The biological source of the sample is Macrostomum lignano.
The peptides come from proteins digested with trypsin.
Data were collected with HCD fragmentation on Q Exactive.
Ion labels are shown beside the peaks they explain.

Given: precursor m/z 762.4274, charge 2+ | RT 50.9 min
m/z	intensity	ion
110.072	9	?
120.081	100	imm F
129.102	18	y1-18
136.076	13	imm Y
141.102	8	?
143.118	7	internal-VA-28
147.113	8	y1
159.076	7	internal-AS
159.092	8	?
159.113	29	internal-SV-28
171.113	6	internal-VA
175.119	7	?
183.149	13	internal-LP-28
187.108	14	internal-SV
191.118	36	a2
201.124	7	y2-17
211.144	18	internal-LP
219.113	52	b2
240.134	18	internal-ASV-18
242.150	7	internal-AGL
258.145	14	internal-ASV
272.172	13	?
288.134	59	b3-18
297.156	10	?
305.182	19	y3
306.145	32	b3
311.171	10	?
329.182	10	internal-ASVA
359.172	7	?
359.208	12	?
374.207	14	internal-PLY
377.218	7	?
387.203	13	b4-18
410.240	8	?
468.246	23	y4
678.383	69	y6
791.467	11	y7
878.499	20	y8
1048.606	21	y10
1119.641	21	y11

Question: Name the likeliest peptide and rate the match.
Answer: FASVAGLSLPLYSAK
Estimated confidence: secure